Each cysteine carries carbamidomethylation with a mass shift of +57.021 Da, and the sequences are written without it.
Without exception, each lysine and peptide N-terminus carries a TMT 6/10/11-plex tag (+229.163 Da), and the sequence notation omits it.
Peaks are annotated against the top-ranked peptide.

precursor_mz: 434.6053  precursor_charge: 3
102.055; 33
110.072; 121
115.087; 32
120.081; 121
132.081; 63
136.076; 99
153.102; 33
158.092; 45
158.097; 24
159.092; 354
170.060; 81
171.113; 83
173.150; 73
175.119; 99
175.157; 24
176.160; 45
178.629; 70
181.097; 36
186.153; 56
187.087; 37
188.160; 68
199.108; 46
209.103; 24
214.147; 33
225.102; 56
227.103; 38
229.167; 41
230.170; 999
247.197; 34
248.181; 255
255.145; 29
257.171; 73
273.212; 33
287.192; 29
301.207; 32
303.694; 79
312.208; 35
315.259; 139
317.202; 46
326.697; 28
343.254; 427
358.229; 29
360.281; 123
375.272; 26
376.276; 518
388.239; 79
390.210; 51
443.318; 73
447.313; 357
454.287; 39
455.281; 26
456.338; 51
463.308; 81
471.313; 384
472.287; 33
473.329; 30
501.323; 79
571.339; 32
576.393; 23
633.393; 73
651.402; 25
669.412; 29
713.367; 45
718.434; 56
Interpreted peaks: 376.276 y1 +K; 447.313 y2 +A; 633.393 y3 +W; 317.202 y3^2+; 343.254 b1 +L; 471.313 b2 +Q; 669.412 b4 +PT; 454.287 b2-17; 651.402 b4-18; 315.259 a1; 443.318 a2; 159.092 immonium W; 230.170 whole tag
Candidate: LQPTWAK (confidence 0.95)
Modified residues: only the fixed ones
Molecular formula: C56[13C]8H102N12[15N]2O14
Calculated monoisotopic mass: 1300.7909 Da
Precursor mass error: +2.4 ppm
Intensity explained: 55%

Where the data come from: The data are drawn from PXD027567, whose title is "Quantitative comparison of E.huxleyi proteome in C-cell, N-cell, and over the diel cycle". Species: Emiliania huxleyi. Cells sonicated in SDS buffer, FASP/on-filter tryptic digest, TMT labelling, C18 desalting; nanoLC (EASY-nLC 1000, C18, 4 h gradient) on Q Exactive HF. The protein sample was treated with trypsin for digestion. The instrument in this experiment was Q Exactive HF; ions were fragmented by HCD.